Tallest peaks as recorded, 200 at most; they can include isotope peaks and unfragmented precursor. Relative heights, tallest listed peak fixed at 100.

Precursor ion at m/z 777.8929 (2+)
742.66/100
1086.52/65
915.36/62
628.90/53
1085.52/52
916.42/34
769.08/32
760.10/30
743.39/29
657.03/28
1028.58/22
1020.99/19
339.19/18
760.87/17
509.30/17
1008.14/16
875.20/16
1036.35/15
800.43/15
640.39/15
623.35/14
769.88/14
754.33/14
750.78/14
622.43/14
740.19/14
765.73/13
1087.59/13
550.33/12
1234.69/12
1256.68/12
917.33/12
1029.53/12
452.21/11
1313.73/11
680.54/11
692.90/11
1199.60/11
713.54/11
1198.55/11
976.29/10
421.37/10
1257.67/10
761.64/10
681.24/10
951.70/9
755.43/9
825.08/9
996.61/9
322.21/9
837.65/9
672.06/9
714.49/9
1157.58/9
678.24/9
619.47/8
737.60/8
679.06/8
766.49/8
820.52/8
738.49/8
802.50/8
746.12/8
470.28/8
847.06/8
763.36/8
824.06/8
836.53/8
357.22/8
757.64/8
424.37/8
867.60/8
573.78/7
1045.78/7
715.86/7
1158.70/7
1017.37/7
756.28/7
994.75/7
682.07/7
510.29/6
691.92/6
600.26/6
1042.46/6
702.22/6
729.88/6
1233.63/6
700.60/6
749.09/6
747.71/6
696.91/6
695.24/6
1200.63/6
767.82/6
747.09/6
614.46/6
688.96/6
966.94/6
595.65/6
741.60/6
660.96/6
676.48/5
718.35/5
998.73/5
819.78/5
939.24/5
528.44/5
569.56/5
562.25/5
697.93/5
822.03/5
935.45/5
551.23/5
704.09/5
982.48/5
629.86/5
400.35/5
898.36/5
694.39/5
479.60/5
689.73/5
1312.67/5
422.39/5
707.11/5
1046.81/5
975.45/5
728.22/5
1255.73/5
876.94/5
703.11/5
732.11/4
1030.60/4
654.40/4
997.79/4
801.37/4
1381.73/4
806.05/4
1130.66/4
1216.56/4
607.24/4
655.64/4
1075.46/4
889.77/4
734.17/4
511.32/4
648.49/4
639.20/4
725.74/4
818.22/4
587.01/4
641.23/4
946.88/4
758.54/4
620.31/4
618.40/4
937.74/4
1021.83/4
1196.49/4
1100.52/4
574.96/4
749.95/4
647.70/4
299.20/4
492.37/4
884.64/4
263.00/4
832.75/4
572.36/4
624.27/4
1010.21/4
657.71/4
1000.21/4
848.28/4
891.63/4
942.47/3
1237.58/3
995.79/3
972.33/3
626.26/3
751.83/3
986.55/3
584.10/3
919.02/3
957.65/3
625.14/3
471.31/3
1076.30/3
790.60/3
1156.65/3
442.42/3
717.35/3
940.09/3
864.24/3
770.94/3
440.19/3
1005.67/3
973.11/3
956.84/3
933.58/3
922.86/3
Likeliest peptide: ELNLGIDSYEVFR, probability 99%
PTMs: none
Molecular formula: C70H107N17O23
Mass error: -0.9 ppm
Bond coverage: 9 of 12
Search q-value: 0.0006
Protein: malate dehydrogenase (NADP(+)) (KP509_19G013200, A0A8T2SM15)
Organism: Ceratopteris richardii
Neutral mass: 1553.771 Da
Stretches of unproven order: E1-L2, S8-Y9, F12-R13
Fragment ions: y2 322.21; b3-H2O 339.19; b3 357.22; y3 421.37; b4-H2O 452.21; b4 470.28; b4+i 471.31; b5-H2O 509.30; y4 550.33; y4+i 551.23; b6-H2O 622.43; b6-NH3 623.35; b6-NH3+i 624.27; b6 640.39; b6+i 641.23; y11(2+) 657.03; y12(2+) or y5 713.54; p-H2O(2+) 769.08; y6 800.43; y6+i 801.37; y7 915.36; y7+i 916.42; y8 1028.58; y8+i 1029.53; y9 1085.52; y10 1198.55; b11-NH3 1216.56; b11 1233.63; y11 1312.67

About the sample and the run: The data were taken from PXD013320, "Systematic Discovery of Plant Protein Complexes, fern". The sample material stems from Ceratopteris richardii. Sample conditions: run type: fraction series; material: frond extract; extract: native extract, size exclusion chromatography. enzyme=trypsin. The instrument in this experiment was Orbitrap Fusion. The fragment scans are low resolution (about ±0.5 m/z).